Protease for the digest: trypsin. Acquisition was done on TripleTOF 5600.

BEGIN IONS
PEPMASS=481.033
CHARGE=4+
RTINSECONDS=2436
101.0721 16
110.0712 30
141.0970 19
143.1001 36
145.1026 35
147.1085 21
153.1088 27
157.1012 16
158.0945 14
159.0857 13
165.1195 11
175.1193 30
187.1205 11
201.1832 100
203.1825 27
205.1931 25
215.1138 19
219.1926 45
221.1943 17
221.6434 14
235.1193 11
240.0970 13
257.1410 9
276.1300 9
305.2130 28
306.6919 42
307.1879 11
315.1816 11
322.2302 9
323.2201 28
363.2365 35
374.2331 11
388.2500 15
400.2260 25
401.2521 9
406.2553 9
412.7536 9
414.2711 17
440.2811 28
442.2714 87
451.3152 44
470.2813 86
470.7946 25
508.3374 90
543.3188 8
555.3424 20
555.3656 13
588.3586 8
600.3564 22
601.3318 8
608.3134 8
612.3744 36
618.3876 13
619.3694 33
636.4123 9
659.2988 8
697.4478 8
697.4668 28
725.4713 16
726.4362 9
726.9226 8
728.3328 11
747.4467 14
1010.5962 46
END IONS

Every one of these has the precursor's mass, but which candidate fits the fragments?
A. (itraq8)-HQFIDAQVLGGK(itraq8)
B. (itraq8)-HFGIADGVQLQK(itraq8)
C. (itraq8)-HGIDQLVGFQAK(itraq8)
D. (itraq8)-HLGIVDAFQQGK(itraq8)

Best fit: D
Matches among the b and y ions: 4 for A, 3 for B, 5 for C and 11 for D.

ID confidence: 0.99
Peak annotations: y2 508.3374; b1 442.2714; b6 2+ 470.2813; b7 1010.5962; y1 451.3152; b3 2+ 306.6919; b3 612.3744; b4 2+ 363.2365; y3-NH3 619.3694; imm. H 110.0712; intact tag 305.2130; a4 697.4668; a1 414.2711; b4 725.4713; imm. Q 101.0721; b1 2+ 221.6434; b2 555.3656; y3-H2O 618.3876